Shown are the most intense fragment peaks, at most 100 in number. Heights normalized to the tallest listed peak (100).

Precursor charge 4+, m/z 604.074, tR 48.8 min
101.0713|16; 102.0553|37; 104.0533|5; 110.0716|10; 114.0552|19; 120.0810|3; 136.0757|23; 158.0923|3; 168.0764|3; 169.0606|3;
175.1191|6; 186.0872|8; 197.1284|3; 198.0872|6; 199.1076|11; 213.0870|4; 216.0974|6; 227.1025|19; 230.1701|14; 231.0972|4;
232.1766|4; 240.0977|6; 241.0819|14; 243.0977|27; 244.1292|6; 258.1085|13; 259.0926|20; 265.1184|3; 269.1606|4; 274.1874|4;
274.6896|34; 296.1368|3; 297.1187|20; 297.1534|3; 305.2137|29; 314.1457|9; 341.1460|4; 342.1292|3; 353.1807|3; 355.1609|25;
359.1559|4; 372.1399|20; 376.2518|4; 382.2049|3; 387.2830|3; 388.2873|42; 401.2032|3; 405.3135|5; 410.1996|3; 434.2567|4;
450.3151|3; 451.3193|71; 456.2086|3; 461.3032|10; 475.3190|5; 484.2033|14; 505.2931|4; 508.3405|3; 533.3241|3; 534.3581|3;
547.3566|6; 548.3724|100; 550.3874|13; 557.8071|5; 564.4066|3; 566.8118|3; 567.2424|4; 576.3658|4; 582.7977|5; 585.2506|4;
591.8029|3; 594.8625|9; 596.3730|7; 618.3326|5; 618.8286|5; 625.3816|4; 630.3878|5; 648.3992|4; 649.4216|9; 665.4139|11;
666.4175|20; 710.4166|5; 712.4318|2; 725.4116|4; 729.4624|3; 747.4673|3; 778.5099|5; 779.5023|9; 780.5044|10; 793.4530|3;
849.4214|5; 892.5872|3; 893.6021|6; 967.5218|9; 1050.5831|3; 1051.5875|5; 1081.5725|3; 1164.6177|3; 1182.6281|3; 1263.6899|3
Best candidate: (ac)-AEEYK(tmtpro)NTVPEQETPK(tmtpro)
Estimated confidence: 99%
Modified residues: acetylation on the N-terminus, a TMTpro tag on K5 and a TMTpro tag on K15; Molecular formula: C94[13C]14H171N21[15N]4O36; Calculated monoisotopic mass: 2412.2670 Da; Bonds covered: 8 of 14; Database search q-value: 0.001; Stretches of unproven order: Y4-T7, P9-E12
Fragment matches: 101.0713 imm Q | 102.0553 imm E | 114.0552 b1 | 136.0757 imm Y | 243.0977 b2 | 274.6896 y2 2+ | 305.2137 intact tag | 341.1460 internal-QET-H2O | 355.1609 internal-PEQ | 359.1559 internal-QET | 372.1399 b3 | 451.3193 y1 | 456.2086 internal-QETP | 484.2033 internal-PEQE | 548.3724 y2 | 557.8071 y7-H2O 2+ | 566.8118 y7 2+ | 582.7977 b7-H2O 2+ | 585.2506 internal-PEQET | 591.8029 b7 2+ | 630.3878 internal-K(tmtpro)NT-H2O | 648.3992 internal-K(tmtpro)NT | 649.4216 y3 | 710.4166 internal-YK(tmtpro)N | 725.4116 internal-EYK(tmtpro) | 747.4673 internal-K(tmtpro)NTV

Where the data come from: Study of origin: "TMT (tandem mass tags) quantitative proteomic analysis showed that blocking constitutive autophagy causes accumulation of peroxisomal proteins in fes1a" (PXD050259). Taxonomy: Arabidopsis thaliana. Sample details: material: seedlings; medium: MS solid medium. Proteins were proteolysed with trypsin. How were the spectra acquired? On Q Exactive HF, using HCD.